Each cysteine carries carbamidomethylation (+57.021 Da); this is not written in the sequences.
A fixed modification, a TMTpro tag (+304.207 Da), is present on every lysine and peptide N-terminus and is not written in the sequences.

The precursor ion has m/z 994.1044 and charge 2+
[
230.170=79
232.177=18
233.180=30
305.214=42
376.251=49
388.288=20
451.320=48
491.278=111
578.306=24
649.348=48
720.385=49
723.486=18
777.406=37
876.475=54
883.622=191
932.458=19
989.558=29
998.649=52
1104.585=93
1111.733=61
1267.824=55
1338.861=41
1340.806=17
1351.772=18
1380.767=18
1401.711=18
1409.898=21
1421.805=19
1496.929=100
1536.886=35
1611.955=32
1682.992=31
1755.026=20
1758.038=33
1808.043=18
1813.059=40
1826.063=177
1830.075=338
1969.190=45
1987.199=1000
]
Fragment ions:
y1	451.320
y2	883.622
y3	998.649
y4	1111.733
y6	1267.824
y7	1338.861
y8	1409.898
y9	1496.929
y10	1611.955
b1	376.251
b2	491.278
b3	578.306
b4	649.348
b5	720.385
b6	777.406
b7	876.475
b8	989.558
b9	1104.585
b10	1536.886
precursor	1987.199
whole tag	305.214
Peptide: AN(deam)SAAGVLDKK (0.99)
Mods: deamidation on N2
Molecular formula: C69[13C]21H154N16[15N]6O26
Bonds covered: 10 of 10
From protein: Myosin heavy chain, cardiac muscle isoform isoform X3 (LOC103050634, A0A9F2QWV4)
Neutral mass: 1986.194 Da
Stretches of unproven order: none

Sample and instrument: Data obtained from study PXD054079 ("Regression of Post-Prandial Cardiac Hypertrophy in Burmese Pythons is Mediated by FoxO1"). The sample originates from Python bivittatus. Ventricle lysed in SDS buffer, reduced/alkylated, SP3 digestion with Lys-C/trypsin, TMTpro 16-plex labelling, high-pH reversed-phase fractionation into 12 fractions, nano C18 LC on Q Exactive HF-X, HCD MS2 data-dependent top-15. The sample: material: heart ventricle tissue; mixed: pooled feeding timepoints (TMT multiplex). The peptides come from proteins digested with trypsin. Tandem mass spectra were obtained on Q Exactive HF-X. Multiply charged fragments may be listed at their singly charged m/z, since the data were charge-deconvoluted.